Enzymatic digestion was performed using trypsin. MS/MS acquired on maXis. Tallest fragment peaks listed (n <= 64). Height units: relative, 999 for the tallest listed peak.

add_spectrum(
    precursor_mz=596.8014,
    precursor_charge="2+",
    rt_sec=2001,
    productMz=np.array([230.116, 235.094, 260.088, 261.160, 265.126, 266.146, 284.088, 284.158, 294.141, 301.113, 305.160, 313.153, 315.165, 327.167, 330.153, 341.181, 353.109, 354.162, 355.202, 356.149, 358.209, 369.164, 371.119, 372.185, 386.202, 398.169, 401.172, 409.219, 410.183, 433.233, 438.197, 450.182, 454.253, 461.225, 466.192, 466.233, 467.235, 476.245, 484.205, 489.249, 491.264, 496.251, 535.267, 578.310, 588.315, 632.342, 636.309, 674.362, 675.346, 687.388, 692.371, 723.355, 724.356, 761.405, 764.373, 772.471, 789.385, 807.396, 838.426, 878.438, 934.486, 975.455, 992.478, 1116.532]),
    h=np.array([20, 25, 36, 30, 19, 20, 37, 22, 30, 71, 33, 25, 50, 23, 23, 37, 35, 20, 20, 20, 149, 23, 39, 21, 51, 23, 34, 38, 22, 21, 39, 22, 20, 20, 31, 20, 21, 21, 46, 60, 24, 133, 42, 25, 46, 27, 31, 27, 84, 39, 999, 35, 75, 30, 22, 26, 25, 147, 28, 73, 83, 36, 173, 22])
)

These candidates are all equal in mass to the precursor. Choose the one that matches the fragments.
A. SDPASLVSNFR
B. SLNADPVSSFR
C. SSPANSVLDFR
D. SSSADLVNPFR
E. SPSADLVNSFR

The answer is B. b and y ion matches: 0 for A, 8 for B, 0 for C, 1 for D and 1 for E.

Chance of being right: 99%
Explained peaks:
409.22: y_3
496.25: y_4
692.37: y_6
807.40: y_7
878.44: y_8
992.48: y_9
315.17: b_3
386.20: b_4
305.16: y_2-NH3
674.36: y_6-H2O
675.35: y_6-NH3
789.39: y_7-H2O
975.46: y_9-NH3
484.21: b_5-NH3
358.21: a_4
284.16: internal PVS
301.11: internal NAD
398.17: internal NADP